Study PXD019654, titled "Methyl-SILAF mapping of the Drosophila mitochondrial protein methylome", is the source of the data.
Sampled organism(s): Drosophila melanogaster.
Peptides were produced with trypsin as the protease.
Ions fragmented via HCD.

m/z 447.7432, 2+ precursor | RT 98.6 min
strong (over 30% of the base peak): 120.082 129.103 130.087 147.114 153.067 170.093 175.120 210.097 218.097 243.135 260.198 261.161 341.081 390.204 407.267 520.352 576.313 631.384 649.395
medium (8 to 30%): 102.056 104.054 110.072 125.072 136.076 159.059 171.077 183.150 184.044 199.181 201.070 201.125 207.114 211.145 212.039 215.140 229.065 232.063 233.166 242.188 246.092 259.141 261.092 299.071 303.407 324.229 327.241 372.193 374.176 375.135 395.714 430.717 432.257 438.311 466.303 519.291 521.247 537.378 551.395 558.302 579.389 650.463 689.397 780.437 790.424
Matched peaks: 520.352: y4 | 649.395: y5 | 147.114: y1 | 120.082: F immonium | 129.103: y1-H2O | 260.198: y2 | 407.267: y3 | 218.097: a2 | 130.087: y1-NH3 | 390.204: internal EIF | 631.384: y5-H2O | 104.054: M immonium | 229.065: b2-NH3 | 780.437: y6 | 372.193: internal EIF-H2O | 246.092: b2 | 375.135: b3 | 102.056: E immonium | 242.188: y2-H2O | 374.176: internal MEI | 521.247: internal MEIF
Suggested sequence: NMEIFIK - 0.99
Modified residues: none
Molecular formula: C41H67N9O11S
Calculated monoisotopic mass: 893.4681 Da
Error: +4.2 ppm
Bond coverage: 6 of 6
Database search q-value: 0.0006
Source protein: Proline dehydrogenase 1, mitochondrial (slgA, Q04499)
Position in protein: 272-278
Species: Drosophila melanogaster
Precursor neutral mass: 893.472 Da
Residues whose order the peaks leave open: none
Likely also present: VKVPLIIGSGVTR (3+, m/z 446.95): 175.120: y1 | 327.241: b3 | 432.257: y4 | 519.291: y5 | 537.378: b5 | 576.313: y6 | 650.463: b6 | 689.397: y7